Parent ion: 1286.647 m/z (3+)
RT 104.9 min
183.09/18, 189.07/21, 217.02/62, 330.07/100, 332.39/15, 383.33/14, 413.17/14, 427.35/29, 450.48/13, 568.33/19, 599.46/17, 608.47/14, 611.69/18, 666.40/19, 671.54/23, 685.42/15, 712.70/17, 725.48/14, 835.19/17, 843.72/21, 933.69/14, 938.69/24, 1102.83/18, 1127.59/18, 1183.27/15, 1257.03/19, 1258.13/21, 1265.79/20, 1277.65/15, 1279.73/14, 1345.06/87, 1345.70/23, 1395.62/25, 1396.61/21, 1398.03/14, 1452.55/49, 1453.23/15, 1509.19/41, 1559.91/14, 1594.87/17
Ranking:
* SELMPLATIITPNLPEAATLLDEGEAGHENEAVAQGR: low
Measured neutral mass: 3856.919 Da
What each peak is: y16^2 = 835.19; y19^3 = 666.40; y26^2 = 1345.06; y27^2 = 1395.62; y36^3 = 1258.13; b2 = 217.02; b3 = 330.07; b6 = 671.54; b8 = 843.72; b9-H2O = 938.69; a2 = 189.07

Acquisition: The analysed material came from Methylorubrum extorquens PA1. Recorded for this sample: strain: PA1; material: bacterial cells. Digestion was done with trypsin. Instrument and fragmentation method: Orbitrap Fusion, HCD. Low-resolution MS/MS; allow 0.5 m/z on fragment masses.